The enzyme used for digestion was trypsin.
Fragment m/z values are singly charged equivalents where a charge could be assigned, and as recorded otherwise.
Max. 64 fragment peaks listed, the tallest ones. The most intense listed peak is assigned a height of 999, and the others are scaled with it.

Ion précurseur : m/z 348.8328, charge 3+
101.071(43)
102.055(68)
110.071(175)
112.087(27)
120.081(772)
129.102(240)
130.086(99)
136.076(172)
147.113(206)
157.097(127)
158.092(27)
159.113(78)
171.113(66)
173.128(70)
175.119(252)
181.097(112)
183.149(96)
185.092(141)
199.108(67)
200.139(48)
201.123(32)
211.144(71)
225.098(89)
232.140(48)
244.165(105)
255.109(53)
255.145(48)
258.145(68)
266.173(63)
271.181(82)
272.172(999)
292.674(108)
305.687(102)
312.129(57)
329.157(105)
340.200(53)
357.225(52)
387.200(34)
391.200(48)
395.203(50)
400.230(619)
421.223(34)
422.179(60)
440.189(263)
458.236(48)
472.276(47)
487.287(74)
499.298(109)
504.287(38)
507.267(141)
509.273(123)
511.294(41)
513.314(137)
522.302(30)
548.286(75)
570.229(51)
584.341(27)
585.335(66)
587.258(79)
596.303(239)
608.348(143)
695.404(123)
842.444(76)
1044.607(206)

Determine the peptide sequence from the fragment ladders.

The precursor is at m/z 348.8328, its charge is 3+, and its neutral mass is 1043.477 Da.

y series from the C-terminal end, starting value H2O + H+ (19.018):
y1 175.119: +156.101 = R
y2 272.172: +97.053 = P
y3 387.200: +115.028 = D
y4 458.236: +71.036 = A
MH+ - last y ion: 586.25 = residues not identified by this step

The b series is read from the N-terminus and starts from a proton (1.007):
b2 225.098: +224.091 = a gap that may be H + S (this step gives no order)
b3 312.129: +87.031 = S
b4 440.189: +128.060 = Q
b5 587.258: +147.069 = F

Combined: [gap 224.091]SQFADPR. These steps give only the mass of each gap.

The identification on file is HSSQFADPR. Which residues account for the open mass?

The gap of 224.091 is HS, calculated 224.091.
Peptide mass: 1043.478 Da (calculated).

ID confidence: almost certain, 99%
Matched peaks:
  101.071 immonium Q
  110.071 immonium H
  112.087 immonium R-17
  120.081 immonium F
  158.092 y1-17
  175.119 y1
  225.098 b2
  255.145 y2-17
  272.172 y2
  312.129 b3
  387.200 y3
  422.179 b4-18
  440.189 b4
  458.236 y4
  570.229 b5-17
  587.258 b5